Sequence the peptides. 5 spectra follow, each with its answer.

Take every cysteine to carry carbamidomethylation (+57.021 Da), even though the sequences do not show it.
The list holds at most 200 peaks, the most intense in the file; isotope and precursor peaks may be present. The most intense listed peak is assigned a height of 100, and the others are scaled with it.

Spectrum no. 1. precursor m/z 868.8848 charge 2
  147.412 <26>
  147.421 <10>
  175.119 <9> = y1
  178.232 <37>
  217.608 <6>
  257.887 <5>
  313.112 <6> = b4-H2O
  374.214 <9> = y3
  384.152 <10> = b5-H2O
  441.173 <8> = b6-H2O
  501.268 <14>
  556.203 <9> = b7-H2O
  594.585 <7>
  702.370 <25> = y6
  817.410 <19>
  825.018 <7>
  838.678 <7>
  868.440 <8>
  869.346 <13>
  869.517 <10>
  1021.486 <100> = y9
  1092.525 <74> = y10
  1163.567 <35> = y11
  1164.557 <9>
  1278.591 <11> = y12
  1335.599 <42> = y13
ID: ESGGAGDAAGFDAAWQAR
Assignment confidence: confident
Monoisotopic mass: 1735.7550 Da
Protein match: Presenilin (LOC113506733, A0A7E5WWZ8)
Organism: Trichoplusia ni

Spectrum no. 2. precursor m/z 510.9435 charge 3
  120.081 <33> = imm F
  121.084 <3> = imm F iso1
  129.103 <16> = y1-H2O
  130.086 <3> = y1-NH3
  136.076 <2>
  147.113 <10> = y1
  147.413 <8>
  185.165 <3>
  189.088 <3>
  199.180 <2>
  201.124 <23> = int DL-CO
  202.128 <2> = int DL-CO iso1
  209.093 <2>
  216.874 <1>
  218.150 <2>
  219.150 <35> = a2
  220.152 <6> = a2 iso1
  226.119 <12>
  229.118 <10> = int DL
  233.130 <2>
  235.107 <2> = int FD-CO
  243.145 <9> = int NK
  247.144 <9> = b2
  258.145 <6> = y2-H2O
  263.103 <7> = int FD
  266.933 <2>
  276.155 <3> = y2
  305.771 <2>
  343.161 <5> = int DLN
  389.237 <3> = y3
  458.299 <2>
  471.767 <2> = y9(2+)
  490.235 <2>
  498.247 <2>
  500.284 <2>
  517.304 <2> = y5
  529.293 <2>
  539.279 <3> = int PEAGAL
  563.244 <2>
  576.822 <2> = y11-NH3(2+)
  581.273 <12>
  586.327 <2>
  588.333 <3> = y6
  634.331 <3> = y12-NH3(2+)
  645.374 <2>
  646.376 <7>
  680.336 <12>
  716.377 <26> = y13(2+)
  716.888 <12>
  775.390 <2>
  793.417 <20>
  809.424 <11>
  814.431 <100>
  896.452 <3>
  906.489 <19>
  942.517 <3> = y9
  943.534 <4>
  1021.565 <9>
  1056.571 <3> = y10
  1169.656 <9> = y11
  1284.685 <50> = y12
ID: VFDLNKPEAGALEK
Assignment confidence: confident
Monoisotopic mass: 1529.8090 Da

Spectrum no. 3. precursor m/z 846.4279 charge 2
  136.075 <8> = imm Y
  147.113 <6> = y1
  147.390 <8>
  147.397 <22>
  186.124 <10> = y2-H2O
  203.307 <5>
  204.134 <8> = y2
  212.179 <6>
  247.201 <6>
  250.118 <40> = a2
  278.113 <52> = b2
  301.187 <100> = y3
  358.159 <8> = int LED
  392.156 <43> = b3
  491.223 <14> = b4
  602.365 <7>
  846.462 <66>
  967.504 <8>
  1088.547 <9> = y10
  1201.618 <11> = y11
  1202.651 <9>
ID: NYNVLEDELSTIPGK
Assignment confidence: confident
Monoisotopic mass: 1690.8414 Da
Protein match: Ribosomal L1 domain-containing protein CG13096 (LOC113492171, A0A7E5VAL6)
Organism: Trichoplusia ni

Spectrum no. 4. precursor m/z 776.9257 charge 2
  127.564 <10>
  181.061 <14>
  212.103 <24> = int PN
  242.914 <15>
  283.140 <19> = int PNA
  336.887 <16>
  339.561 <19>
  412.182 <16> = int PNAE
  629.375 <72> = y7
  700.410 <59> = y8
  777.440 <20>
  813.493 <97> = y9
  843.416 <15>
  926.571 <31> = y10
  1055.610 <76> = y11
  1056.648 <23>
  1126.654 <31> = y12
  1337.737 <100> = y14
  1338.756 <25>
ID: SQPNAELLAGLGGIGR
Assignment confidence: probable
Monoisotopic mass: 1551.8369 Da

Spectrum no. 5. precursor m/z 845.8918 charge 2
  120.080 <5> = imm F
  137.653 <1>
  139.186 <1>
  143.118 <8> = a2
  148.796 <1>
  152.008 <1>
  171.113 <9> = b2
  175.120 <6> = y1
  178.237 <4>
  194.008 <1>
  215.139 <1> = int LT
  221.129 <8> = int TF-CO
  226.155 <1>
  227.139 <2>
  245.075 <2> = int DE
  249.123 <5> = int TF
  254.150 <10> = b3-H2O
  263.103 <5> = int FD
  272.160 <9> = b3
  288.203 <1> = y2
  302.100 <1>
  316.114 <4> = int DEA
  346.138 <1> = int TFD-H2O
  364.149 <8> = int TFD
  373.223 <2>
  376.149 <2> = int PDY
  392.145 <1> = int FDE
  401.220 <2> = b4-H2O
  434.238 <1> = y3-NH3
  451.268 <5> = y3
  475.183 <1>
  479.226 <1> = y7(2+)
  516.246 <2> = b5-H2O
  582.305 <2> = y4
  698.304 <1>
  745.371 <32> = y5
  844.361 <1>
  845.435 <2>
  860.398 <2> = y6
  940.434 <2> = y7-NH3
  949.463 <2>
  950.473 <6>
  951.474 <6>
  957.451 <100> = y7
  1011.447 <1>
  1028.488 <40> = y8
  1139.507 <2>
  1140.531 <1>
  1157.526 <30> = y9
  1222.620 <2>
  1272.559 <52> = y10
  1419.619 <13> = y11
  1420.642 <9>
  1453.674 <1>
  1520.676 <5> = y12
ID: GLTFDEAPDYMYLR
Assignment confidence: confident
Monoisotopic mass: 1689.7709 Da

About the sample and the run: The study covers Spodoptera frugiperda and Trichoplusia ni. The proteins underwent trypsin digestion. Fragment peaks have been charge-reduced to 1+ wherever their charge could be determined.